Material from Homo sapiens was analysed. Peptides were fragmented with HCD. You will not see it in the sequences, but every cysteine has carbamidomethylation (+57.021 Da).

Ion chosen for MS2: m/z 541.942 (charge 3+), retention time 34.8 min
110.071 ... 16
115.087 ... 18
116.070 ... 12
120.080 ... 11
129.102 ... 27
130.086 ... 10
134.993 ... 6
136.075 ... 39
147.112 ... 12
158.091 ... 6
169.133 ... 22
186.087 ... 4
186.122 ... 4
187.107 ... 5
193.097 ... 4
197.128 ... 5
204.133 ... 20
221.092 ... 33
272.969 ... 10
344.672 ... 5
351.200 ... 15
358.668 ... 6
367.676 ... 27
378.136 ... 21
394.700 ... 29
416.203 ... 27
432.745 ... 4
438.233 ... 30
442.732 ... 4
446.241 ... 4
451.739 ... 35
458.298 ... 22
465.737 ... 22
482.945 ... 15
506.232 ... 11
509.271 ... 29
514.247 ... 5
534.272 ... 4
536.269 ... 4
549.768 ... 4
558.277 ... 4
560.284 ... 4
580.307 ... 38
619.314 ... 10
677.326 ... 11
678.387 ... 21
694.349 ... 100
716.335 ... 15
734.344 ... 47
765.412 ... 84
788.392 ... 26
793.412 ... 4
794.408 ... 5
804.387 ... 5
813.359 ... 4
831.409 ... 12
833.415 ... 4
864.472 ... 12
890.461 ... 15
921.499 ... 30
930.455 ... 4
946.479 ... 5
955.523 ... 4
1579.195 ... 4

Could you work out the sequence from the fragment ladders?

In neutral form, the 3+ precursor at m/z 541.942 has a mass of 1622.804 Da.

y series, read from the C-terminus, starting from water plus a proton (19.018):
y1 147.112: +128.094 = K
y2 204.133: +57.021 = G
y3 351.200: +147.067 = F
y4 438.233: +87.033 = S
y5 509.271: +71.038 = A
y6 580.307: +71.036 = A
y7 694.349: +114.042 = N
y8 793.412: +99.063 = V
y9 890.461: +97.049 = P
The whole peptide (MH+) lies 733.35 above the last y ion, matching a gap, not read here

Reading from the N-terminal end, the b series starts at a proton (1.007):
b 378.136: +377.129 = a gap, not read here
b 506.232: +128.096 = K
b 619.314: +113.082 = L/I
b 734.344: +115.030 = D
b 831.409: +97.065 = P

That gives {377.129}KLDPVNAASFGK; these steps do not settle the rest. Each L may be isoleucine.

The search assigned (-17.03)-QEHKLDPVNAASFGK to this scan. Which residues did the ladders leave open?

377.129 = (-17.03)-QEH (calculated 377.134)
Whole peptide: calculated 1622.805 Da, measured 1622.804.

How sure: 0.99
Fragment matches:
y7 694.349
b6 734.344
y6 580.307
y4 438.233
y5 509.271
b7^2+ 416.203
b6^2+ 367.676
y1-18 129.102
int PV-28 169.133
b8^2+ 465.737
b3 378.136
y2 204.133
imm(H) 110.071
y9 890.461
y3 351.200
b6-18 716.335
b7 831.409
y1 147.112
b4 506.232
imm(F) 120.080
y7-17 677.326
b5 619.314
y1-17 130.086
b6-18^2+ 358.668
int NA-28 158.091
y2-17 187.107
int PV 197.128
b9-17^2+ 514.247
y2-18 186.122
y8 793.412
b10^2+ 558.277
b8 930.455
int NA 186.087
b10-17^2+ 549.768
precursor-17^3+ 536.269